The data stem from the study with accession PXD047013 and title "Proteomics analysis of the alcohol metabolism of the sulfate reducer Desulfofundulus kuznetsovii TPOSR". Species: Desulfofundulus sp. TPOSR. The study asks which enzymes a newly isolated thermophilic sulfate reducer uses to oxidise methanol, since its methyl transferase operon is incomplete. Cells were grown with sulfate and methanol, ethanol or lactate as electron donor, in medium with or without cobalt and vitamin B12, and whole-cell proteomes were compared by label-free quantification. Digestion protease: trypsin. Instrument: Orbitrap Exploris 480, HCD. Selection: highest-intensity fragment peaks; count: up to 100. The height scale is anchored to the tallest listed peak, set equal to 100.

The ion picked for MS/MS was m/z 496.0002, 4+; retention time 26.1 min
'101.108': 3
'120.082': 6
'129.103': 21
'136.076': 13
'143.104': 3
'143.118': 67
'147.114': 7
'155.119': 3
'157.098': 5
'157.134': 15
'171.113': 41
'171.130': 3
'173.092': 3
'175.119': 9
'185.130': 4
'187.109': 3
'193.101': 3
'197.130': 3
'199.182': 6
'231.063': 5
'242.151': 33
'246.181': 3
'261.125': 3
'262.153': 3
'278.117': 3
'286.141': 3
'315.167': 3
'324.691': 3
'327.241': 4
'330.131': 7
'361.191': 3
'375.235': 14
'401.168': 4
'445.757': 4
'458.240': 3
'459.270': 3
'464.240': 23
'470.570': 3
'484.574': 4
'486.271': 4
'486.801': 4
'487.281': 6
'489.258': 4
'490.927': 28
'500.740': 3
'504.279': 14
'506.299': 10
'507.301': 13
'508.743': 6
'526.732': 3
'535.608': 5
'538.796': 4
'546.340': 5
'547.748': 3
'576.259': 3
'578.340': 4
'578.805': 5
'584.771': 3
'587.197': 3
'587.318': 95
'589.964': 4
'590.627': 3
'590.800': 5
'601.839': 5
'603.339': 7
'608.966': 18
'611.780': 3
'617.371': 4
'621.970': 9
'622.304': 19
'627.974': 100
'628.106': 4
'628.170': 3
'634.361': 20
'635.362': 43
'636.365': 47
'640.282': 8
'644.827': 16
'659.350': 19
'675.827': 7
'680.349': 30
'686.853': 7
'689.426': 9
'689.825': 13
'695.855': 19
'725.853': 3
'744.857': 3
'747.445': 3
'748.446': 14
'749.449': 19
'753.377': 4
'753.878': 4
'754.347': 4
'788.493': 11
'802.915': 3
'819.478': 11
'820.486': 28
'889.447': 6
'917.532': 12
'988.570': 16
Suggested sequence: VGGYVDPLKPEGQVELSR and a calcium ion in place of two protons (+37.947 Da), position not fixed by the fragments - fairly high, 90%
Source protein: Aldehyde ferredoxin oxidoreductase (GFC01_00320, A0A6N7IN37); Location: 453-470; Precursor neutral mass: 1979.972 Da
Peak annotations: 627.974 y17³⁺, 464.240 y12³⁺, 129.103 a2, 695.855 y12²⁺, 608.966 y16³⁺, 504.279 y4, 375.235 y3, 689.825 b13²⁺, 136.076 immonium Y, 175.119 y1, 603.339 y5, 686.853 y12-H2O²⁺, 157.098 b2, 535.608 y14³⁺, 753.878 y13²⁺ iso1, 486.271 y4-H2O, 589.964 y15³⁺, 753.377 y13²⁺, 526.732 y9²⁺, 278.117 int. GGY, 458.240 b5-H2O, 262.153 y2, 802.915 y14²⁺, 744.857 y13-NH3²⁺, 101.108 immonium K